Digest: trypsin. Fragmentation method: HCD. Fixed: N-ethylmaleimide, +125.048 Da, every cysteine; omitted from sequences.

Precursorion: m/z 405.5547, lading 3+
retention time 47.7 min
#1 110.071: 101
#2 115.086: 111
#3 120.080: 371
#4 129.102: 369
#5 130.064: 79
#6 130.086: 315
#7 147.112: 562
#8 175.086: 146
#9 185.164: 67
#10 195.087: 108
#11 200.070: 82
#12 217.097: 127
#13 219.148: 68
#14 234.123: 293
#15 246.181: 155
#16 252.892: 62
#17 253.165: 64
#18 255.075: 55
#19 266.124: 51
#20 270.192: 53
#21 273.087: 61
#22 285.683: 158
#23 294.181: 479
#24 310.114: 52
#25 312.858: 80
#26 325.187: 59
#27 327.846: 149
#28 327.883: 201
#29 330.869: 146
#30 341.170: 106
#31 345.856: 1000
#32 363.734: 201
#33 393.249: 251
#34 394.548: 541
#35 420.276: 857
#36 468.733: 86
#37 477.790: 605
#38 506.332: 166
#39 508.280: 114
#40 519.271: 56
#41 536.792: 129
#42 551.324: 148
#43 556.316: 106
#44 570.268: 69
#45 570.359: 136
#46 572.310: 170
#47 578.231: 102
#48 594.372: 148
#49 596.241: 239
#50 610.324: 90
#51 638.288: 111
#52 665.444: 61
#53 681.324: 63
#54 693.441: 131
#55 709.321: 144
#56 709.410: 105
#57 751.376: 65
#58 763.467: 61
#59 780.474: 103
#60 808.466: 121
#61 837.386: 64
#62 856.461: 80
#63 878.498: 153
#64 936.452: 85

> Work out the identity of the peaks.
y1: 147.112
y2: 294.181
y3: 393.249
y4: 506.332
y7: 763.467
y8: 878.498
y9(2+): 508.280
y10(2+): 536.792
y11(2+): 572.310
b7: 596.241
b8: 709.321
y1-H2O: 129.102
y1-NH3: 130.086
b7-H2O: 578.231
a2: 115.086
internal AGH: 266.124
internal GHD: 310.114
imm. H: 110.071
imm. F: 120.080

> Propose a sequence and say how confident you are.
AAGHDSGLIVFK
Assignment confidence: 0.99

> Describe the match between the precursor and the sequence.
Since the calculated m/z is 405.5558, the error works out to -2.7 ppm.

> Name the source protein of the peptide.
Coatomer subunit alpha (RHTO0S_13e04566g, A0A061BGH0, Rhodotorula toruloides), residues 313 to 324; it is shared, with other genes numbering 2.